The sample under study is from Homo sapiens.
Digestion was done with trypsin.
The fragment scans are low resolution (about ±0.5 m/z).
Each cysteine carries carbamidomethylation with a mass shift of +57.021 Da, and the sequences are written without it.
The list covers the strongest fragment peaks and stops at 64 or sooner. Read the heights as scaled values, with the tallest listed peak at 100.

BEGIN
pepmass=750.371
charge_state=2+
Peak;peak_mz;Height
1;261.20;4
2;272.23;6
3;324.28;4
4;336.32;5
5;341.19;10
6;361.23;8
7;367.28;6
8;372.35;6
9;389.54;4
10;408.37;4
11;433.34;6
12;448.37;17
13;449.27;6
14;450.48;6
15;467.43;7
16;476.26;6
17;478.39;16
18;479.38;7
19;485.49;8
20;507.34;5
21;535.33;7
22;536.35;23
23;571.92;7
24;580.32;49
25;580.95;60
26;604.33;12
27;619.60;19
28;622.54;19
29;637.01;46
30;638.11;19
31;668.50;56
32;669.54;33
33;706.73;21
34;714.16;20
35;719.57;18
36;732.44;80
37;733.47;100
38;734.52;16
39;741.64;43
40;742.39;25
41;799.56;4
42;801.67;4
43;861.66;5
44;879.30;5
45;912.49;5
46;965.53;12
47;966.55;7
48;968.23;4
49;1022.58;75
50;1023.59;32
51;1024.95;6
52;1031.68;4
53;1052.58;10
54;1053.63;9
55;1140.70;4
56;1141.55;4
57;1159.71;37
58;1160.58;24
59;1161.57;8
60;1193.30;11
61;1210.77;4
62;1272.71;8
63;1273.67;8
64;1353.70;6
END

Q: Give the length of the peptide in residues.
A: Number of residues: 14.

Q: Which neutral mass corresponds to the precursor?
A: The m/z less the proton mass (1.00728), all multiplied by 2, is 1498.727 Da.

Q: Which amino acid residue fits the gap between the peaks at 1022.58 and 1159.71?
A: A difference of 137.13 is observed; it matches histidine (H), residue mass 137.06.

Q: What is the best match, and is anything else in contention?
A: NIIHGSDSVESAE[Methyl]K (prob. 90%)

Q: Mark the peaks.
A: y2-H2O = 272.23, b3-NH3 = 324.28, b3 = 341.19, y3 = 361.23, y4 = 448.37, y4 13C = 449.27, a4 = 450.48, b4 = 478.39, a5 = 507.34, b5 = 535.33, y11++ = 580.32, b6-H2O = 604.33, b6 = 622.54, y12++ = 637.01, b7-H2O = 719.57, precursor-H2O++ = 741.64, y9 = 965.53, y9 13C = 966.55, y10 = 1022.58, y10 13C = 1023.59, b10 = 1052.58, b10 13C = 1053.63, y11 = 1159.71, y11 13C = 1160.58, b12 = 1210.77, y12 = 1272.71, b13 = 1353.70

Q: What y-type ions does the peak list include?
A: y3, y4, y9, y10, y11 and y12.

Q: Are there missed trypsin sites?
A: None.